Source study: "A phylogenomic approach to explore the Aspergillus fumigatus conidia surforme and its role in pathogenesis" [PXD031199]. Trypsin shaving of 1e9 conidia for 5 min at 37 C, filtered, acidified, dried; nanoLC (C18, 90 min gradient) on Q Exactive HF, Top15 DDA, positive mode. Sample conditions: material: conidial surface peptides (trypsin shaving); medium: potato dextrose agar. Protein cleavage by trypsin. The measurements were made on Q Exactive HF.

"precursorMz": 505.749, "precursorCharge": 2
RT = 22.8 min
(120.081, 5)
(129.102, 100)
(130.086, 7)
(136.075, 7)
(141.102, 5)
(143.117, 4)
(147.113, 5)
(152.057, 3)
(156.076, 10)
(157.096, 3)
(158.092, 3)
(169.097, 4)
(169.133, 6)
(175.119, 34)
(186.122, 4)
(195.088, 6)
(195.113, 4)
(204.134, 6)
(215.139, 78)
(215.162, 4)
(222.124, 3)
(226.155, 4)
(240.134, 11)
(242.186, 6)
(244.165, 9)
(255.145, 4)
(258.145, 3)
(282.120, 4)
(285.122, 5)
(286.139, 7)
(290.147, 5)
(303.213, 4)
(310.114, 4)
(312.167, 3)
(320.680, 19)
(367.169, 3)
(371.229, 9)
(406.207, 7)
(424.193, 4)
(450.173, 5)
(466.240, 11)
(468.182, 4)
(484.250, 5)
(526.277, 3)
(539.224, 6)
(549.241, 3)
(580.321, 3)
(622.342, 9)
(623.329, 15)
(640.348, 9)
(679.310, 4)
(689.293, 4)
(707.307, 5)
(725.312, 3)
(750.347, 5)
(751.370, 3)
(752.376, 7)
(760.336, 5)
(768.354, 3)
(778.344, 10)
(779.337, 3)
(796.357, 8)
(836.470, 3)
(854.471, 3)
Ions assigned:
mz,ion
215.139,y2 +PV
258.145,b2 +EK
725.312,b7
796.357,b8 +A
240.134,b2-H2O
549.241,b5-H2O
707.307,b7-H2O
778.344,b8-H2O
779.337,b8-NH3
282.120,internal GHS
310.114,internal DGH
367.169,internal HSAA
Sequence: EKDGHSAAPV
How sure: 0.50
Lower-ranked matches: other, probability 0.50
Precursor neutral mass: 1009.483 Da